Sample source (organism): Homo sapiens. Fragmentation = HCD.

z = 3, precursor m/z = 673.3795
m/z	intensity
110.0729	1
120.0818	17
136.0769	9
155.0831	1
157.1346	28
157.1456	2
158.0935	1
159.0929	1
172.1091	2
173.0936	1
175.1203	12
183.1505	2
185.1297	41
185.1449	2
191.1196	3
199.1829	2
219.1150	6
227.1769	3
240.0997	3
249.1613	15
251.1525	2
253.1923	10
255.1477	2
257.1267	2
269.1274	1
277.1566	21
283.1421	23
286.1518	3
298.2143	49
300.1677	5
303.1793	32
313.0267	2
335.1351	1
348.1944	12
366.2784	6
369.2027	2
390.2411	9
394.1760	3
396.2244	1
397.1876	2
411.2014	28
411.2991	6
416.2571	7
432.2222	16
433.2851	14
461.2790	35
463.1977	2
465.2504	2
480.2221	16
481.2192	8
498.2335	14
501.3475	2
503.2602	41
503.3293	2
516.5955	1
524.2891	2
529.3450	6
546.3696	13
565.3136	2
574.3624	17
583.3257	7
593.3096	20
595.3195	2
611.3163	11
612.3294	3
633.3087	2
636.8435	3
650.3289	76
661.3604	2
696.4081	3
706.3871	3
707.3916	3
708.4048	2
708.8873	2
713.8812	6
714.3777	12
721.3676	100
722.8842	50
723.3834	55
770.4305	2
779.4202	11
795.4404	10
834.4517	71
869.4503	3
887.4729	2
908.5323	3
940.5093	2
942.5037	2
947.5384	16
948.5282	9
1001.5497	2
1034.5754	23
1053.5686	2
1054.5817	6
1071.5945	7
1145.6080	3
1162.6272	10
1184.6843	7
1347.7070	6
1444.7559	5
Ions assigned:
* 120.0818 = imm F
* 136.0769 = imm Y
* 155.0831 = int. PG
* 157.1346 = a2
* 158.0935 = y1-NH3
* 175.1203 = y1
* 185.1297 = b2
* 191.1196 = int. AF-CO
* 199.1829 = int. LL-CO
* 219.1150 = int. AF
* 227.1769 = int. LL
* 249.1613 = int. LY-CO
* 257.1267 = int. QQ
* 277.1566 = int. LY
* 283.1421 = int. PGQ
* 286.1518 = y2-NH3
* 298.2143 = b3
* 303.1793 = y2
* 390.2411 = int. LLY
* 396.2244 = int. LPGQ
* 411.2014 = int. PGQQ
* 432.2222 = y3
* 433.2851 = a4
* 461.2790 = b4
* 498.2335 = int. PGQQS
* 503.2602 = y4
* 503.3293 = int. LLYL
* 546.3696 = a5
* 574.3624 = b5
* 611.3163 = int. PGQQSL
* 633.3087 = y5-NH3
* 636.8435 = y11-H2O++
* 650.3289 = y5
* 713.8812 = y13-H2O++
* 714.3777 = y13-NH3++
* 721.3676 = y6
* 722.8842 = y13++
* 723.3834 = y13++ 13C
* 779.4202 = y14++
* 834.4517 = y7
* 947.5384 = y8
* 1034.5754 = y9
* 1071.5945 = b10
* 1145.6080 = y10-NH3
* 1162.6272 = y10
* 1184.6843 = b11
* 1347.7070 = y12
* 1444.7559 = y13
Proposed peptides: {"ALLYLPGQQSLLAFAEQR": "99%"}
Elemental formula: C93H148N24O26 | Error: +8.4 ppm | Species: Homo sapiens | Stretches of unproven order: A1-L2, G7-Q8